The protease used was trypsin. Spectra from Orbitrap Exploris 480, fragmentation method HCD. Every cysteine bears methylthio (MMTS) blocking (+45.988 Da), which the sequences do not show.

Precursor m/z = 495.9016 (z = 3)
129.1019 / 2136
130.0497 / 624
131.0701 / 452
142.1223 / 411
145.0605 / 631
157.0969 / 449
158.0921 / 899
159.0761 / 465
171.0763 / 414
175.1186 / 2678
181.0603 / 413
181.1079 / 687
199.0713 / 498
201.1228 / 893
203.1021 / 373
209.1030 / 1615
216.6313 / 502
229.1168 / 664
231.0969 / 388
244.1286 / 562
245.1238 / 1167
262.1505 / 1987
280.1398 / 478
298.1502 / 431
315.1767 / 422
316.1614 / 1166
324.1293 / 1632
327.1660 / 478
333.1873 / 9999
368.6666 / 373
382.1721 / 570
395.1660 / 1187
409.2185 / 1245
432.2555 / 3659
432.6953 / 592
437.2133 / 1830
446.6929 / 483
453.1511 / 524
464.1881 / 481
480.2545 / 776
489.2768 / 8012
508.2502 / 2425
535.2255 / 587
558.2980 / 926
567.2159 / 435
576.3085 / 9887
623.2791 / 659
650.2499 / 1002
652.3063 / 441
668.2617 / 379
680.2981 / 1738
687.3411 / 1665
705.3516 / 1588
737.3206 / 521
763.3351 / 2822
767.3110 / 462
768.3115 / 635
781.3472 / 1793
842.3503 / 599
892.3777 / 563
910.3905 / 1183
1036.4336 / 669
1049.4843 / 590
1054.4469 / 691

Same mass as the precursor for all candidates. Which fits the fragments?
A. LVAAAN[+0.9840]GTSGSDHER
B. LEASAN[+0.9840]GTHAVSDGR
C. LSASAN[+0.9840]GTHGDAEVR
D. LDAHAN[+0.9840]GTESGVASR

D.

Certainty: 99%
Peak annotations:
- 129.1019: internal GV-CO
- 145.0605: internal SG
- 157.0969: internal GV
- 158.0921: y1-NH3
- 159.0761: internal GT
- 175.1186: y1
- 181.1079: internal AH-CO
- 201.1228: a2
- 203.1021: internal TE-CO
- 209.1030: internal AH
- 216.6313: y4++
- 229.1168: b2
- 231.0969: internal TE
- 244.1286: internal SGV
- 245.1238: y2-NH3
- 262.1505: y2
- 280.1398: internal AHA
- 315.1767: y3-H2O
- 316.1614: y3-NH3
- 324.1293: internal DAH
- 333.1873: y3
- 382.1721: b8-H2O++
- 395.1660: internal DAHA
- 409.2185: a4
- 432.2555: y4
- 437.2133: b4
- 446.6929: b9-H2O++
- 480.2545: a5
- 489.2768: y5
- 508.2502: b5
- 558.2980: y6-H2O
- 576.3085: y6
- 623.2791: b6
- 652.3063: a7
- 680.2981: b7
- 687.3411: y7-H2O
- 705.3516: y7
- 763.3351: b8-H2O
- 781.3472: b8
- 892.3777: b9-H2O
- 910.3905: b9
- 1036.4336: b11-H2O
- 1049.4843: y11
- 1054.4469: b11